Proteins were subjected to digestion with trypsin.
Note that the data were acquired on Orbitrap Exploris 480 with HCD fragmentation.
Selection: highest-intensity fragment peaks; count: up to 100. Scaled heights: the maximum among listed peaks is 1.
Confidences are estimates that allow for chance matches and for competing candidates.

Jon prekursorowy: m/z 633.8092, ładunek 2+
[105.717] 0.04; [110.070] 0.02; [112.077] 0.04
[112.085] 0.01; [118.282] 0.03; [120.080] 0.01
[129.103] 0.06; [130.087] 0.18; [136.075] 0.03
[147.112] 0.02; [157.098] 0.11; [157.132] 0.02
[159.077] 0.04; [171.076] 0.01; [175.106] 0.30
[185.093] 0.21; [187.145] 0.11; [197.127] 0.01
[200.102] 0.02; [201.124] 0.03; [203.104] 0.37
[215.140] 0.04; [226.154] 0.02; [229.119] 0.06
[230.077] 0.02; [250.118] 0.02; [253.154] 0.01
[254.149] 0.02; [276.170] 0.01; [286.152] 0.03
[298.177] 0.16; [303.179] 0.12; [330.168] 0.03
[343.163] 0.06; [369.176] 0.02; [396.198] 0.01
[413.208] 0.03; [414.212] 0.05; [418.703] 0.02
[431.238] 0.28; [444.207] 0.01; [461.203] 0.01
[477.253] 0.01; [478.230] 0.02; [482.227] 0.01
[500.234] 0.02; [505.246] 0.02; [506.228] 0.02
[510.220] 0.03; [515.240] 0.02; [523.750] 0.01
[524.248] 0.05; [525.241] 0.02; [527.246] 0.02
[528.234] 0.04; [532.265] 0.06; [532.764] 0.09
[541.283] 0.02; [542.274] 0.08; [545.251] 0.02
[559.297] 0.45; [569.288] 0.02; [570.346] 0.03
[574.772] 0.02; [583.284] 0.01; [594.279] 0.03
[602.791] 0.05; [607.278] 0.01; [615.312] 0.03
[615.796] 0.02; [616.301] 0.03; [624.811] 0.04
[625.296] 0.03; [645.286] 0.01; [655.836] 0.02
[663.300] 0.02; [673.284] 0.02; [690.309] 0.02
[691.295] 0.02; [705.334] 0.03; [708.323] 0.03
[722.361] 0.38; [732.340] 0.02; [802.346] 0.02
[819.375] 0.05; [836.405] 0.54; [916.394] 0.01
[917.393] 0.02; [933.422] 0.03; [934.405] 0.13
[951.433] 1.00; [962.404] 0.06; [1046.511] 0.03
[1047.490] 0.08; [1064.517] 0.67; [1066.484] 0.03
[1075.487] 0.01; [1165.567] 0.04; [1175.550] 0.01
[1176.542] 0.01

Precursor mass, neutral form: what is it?
1265.604 Da, the result of (m/z minus 1.00728) times 2.

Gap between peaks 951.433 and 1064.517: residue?
The peaks are 113.084 apart, matching leucine or isoleucine (L/I) with residue mass 113.084.

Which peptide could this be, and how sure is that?
TTLDNYQQQR
Probability correct: 0.99
Runners-up: n/a

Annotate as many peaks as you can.
136.08: immonium Y; 175.11: a2; 185.09: b2-H2O; 187.15: TL-CO internal; 197.13: TL-H2O internal; 201.12: LD-CO internal; 203.10: b2; 215.14: TL internal; 229.12: LD internal; 230.08: DN internal; 286.15: y2-NH3; 298.18: b3-H2O; 303.18: y2; 330.17: TLD internal; 343.16: LDN internal; 413.21: b4-H2O; 414.21: y3-NH3; 418.70: y6²⁺; 431.24: y3; 506.23: LDNY internal; 524.25: y8-NH3²⁺; 527.25: b5-H2O; 528.23: b5-NH3; 532.76: y8²⁺; 541.28: y4-H2O; 542.27: y4-NH3; 559.30: y4; 574.77: y9-NH3²⁺; 583.28: y9²⁺; 624.81: prec-H2O²⁺; 625.30: prec-NH3²⁺; 690.31: b6-H2O; 691.30: b6-NH3; 705.33: y5-NH3; 708.32: b6; 722.36: y5; 819.38: y6-NH3; 836.41: y6; 933.42: y7-H2O; 934.41: y7-NH3; 951.43: y7; 1046.51: y8-H2O; 1047.49: y8-NH3; 1064.52: y8; 1165.57: y9

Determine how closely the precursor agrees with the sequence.
From the calculated m/z, 633.8073, an error of +3.0 ppm follows.

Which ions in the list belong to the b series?
b2 and b6.

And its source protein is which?
DNA gyrase subunit A (gyrA, Q72G56, Nitratidesulfovibrio vulgaris), residues 533 to 542.

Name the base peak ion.
m/z 951.433: y7, the last 7 residues (DNYQQQR), charge 1+.